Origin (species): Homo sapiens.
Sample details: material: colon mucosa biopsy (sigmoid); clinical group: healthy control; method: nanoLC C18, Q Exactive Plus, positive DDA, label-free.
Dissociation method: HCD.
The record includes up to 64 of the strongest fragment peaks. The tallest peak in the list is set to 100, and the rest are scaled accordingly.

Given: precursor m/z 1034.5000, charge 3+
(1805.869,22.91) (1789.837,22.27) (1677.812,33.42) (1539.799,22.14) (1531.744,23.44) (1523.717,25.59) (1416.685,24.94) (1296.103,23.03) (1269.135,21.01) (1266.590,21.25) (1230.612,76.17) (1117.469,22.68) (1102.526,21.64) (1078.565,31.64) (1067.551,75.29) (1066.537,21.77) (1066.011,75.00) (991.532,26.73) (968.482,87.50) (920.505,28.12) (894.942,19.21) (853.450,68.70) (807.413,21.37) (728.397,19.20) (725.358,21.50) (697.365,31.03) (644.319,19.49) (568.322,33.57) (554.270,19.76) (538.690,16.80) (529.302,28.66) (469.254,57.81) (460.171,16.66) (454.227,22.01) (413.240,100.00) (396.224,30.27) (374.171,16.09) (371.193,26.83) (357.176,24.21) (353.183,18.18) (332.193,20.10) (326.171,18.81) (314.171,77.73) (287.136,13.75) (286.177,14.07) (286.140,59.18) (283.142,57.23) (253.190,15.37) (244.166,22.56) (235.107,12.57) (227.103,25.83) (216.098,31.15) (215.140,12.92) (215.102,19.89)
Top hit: VVVDVSQEDPEVQFNWYVDGVEVHNAK (confidence 0.98)
PTMs: none
Formula: C139H205N35O46
Matched intensity: 60%
Bonds covered: 13 of 26
From protein: Immunoglobulin heavy constant gamma 4 (IGHG4, P01861)
Residues: 142-168
Order not shown by the fragments: V1-D4, V5-D9, P10-V12, F14-N15, G20-V21, N25-K27
Fragment assignments: 215.102 (internal VD) | 216.098 (internal SQ) | 227.103 (internal PE) | 286.140 (internal GVE) | 314.171 (internal VVD) | 326.171 (internal PEV) | 332.193 (y3+) | 357.176 (internal EVQ) | 371.193 (internal VDGV) | 413.240 (b4+) | 454.227 (internal PEVQ) | 460.171 (internal SQED) | 469.254 (y4+) | 568.322 (y5+) | 697.365 (y6+) | 853.450 (y8+) | 968.482 (y9+) | 1066.011 (y18++) | 1067.551 (y10+) | 1230.612 (y11+) | 1416.685 (y12+) | 1677.812 (y14+) | 1805.869 (y15+)